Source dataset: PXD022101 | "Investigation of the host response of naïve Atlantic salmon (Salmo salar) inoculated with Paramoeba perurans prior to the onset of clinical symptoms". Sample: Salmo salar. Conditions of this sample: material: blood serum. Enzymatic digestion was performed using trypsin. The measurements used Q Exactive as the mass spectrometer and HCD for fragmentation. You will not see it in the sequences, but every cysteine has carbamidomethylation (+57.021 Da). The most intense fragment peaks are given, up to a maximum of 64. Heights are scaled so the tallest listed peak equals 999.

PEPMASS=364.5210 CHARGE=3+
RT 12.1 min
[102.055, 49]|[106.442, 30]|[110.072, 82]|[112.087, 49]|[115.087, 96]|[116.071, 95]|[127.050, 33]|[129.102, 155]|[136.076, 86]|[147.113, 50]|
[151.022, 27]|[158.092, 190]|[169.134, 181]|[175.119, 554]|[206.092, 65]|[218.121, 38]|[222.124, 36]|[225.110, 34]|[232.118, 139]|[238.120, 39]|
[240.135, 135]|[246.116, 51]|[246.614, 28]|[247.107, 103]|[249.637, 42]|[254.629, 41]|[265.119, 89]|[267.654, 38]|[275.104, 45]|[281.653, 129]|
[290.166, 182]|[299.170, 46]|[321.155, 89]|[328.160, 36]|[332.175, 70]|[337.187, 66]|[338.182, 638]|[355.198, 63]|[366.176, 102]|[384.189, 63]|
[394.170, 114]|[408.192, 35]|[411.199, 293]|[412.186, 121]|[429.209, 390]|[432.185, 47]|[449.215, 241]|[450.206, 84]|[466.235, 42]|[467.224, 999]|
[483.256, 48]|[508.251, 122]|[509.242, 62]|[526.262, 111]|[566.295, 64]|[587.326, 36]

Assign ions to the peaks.
- 102.06: a1+
- 112.09: immonium R-NH3
- 136.08: immonium Y
- 158.09: y1-NH3+
- 175.12: y1+
- 225.11: y3-H2O++
- 240.14: b2-H2O+
- 254.63: b5-H2O++
- 321.16: y2-NH3+
- 332.18: y5++
- 338.18: y2+
- 411.20: b4-H2O+
- 412.19: b4-NH3+
- 429.21: b4+
- 449.22: y3-H2O+
- 467.22: y3+
- 508.25: b5-H2O+
- 526.26: b5+
- 566.30: y4+

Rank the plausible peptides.
1. EKGNPVEYR, 99%